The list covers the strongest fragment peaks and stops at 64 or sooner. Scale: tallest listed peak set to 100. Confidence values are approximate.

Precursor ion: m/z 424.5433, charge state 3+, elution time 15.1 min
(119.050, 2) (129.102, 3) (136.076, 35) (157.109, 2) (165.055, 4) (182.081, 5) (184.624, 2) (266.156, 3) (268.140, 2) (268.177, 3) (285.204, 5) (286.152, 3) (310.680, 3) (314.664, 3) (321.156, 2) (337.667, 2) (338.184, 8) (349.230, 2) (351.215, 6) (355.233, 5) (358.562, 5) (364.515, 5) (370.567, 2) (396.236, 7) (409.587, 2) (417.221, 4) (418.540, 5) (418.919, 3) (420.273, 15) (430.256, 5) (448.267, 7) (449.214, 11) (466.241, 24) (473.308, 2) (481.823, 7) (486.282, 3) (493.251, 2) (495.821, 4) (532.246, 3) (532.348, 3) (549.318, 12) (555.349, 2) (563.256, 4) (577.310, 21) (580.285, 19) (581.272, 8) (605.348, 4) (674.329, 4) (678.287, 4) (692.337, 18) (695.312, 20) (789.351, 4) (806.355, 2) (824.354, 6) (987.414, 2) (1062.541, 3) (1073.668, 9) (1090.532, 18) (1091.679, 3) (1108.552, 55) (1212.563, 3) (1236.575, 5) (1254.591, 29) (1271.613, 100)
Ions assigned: y1+ (182.081), y2+ (338.184), y3+ (466.241), y4+ (580.285), y5+ (695.312), y6+ (824.354), y7+ (987.414), b2+ (285.204), b3+ (448.267), b4+ (577.310), b5+ (692.337), b8+ (1090.532), y2-NH3+ (321.156), y3-NH3+ (449.214), y4-NH3+ (563.256), y5-NH3+ (678.287), b2-NH3+ (268.177), b3-H2O+ (430.256), b5-H2O+ (674.329), b5-H2O++ (337.667), b6-NH3+ (789.351), a3+ (420.273), a4+ (549.318), a8+ (1062.541), prec-H2O+++ (418.540), prec+ (1271.613), imm. Y (136.076)
Peptide call: RKYEDNQRY
Posterior probability: 99%
Mods: none
Elemental formula: C54H82N18O18
Mass error: +2.1 ppm
Bond coverage: 7 of 8
Protein: Laminin subunit beta-1 (LAMB1, P07942)
Residues: 1745-1753
Residues the ladder does not order: R1-K2

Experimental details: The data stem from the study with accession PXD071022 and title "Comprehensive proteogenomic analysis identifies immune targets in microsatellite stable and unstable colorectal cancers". The sample material stems from Homo sapiens. Sample details: material: primary tumor tissue (colon); clinical group: colorectal adenocarcinoma; extract: HLA class I peptides (W6/32 immunoprecipitation). No protease step here; the peptides were measured undigested. Mass spectrometer: Orbitrap Ascend.